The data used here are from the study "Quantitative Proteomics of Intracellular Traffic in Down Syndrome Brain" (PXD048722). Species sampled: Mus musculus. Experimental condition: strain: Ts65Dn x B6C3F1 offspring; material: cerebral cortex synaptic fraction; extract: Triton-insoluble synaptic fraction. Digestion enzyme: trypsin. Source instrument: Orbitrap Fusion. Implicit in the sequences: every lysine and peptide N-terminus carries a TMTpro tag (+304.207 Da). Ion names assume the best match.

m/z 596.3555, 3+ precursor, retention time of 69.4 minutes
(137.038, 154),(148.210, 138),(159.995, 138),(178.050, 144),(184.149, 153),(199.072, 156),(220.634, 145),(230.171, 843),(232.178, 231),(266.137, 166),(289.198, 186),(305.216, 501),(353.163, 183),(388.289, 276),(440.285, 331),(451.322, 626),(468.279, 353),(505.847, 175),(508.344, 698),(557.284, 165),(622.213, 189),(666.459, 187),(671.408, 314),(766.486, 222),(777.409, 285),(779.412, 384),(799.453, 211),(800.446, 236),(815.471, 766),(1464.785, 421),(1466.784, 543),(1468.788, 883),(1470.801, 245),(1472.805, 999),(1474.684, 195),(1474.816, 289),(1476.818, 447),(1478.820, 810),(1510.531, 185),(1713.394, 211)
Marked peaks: 305.216 (whole tag); 440.285 (a1); 451.322 (y1); 468.279 (b1); 508.344 (y2); 671.408 (y3); 800.446 (y4)
Shortlist:
#1 YSKEYGK - high, 99%
Error: -0.0 ppm; Observed mass: 1786.045 Da; Order taken from the database: S2-K3